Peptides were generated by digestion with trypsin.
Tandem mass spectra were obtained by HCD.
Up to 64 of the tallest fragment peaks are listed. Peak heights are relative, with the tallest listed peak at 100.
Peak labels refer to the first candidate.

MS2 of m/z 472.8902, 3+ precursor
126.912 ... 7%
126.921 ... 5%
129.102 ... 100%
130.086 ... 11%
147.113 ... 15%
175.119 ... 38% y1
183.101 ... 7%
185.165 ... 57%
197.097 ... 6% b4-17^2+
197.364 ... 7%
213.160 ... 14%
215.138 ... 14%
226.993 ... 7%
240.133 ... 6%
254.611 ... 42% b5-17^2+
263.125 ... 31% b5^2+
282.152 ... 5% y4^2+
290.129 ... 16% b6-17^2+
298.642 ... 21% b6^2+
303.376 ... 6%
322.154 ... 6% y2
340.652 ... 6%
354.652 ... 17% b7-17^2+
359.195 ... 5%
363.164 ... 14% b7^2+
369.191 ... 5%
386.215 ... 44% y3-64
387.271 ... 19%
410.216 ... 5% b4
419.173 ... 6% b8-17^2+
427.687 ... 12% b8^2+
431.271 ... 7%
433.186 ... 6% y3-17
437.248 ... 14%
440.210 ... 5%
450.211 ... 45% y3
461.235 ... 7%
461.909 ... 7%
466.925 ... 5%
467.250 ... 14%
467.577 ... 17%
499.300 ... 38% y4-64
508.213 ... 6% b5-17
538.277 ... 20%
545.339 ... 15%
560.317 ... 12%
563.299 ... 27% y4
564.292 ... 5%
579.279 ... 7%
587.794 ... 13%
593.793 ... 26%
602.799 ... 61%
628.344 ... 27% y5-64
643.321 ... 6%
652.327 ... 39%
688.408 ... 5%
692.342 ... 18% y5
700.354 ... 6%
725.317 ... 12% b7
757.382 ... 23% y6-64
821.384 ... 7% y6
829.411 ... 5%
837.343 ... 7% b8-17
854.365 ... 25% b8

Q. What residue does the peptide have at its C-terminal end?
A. R (arginine).

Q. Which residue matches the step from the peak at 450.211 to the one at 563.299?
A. Difference 113.088, in line with leucine or isoleucine (L/I) (residue mass 113.084).

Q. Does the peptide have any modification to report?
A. Yes, this peptide carries oxidation on M11.

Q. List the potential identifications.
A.
1. KGSHDAEEIQM[+15.9949]R | 99%